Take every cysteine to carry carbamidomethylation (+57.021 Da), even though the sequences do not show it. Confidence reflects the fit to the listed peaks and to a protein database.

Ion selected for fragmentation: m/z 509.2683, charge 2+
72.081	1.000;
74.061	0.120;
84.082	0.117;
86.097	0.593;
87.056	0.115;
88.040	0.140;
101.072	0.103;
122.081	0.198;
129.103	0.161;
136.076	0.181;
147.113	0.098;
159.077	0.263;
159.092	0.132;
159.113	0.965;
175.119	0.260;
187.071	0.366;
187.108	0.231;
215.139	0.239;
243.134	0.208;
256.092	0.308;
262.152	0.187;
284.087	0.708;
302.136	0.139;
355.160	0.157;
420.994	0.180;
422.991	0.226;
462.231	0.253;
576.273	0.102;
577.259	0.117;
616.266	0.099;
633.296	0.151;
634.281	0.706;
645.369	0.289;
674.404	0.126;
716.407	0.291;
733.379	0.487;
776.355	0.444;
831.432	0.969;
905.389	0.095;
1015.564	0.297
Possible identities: {"SVDASAQALR": "highly likely"}
Calculated monoisotopic mass: 1016.5251 Da
Precursor mass error: -3.0 ppm
Matched intensity: 49%
Backbone bonds with an ion: 4 of 9
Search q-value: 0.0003
Fragment annotation: 175.12 -> y1, 645.37 -> y6, 716.41 -> y7, 831.43 -> y8, 187.11 -> b2, 302.14 -> b3, 355.16 -> b4-H2O, 159.11 -> a2, 159.08 -> internal AS, 187.07 -> internal DA, 72.08 -> immonium V, 86.10 -> immonium L/I, 88.04 -> immonium D, 101.07 -> immonium Q

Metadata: The sample was taken from Pseudomonas aeruginosa BWHPSA046. Conditions of this sample: strain: PAO1; material: total cell lysate; extract: streptavidin enrichment of desthiobiotin-clicked proteins. The proteins underwent trypsin digestion. Data were collected on Q Exactive Plus. Fragment m/z values are singly charged equivalents where a charge could be assigned, and as recorded otherwise.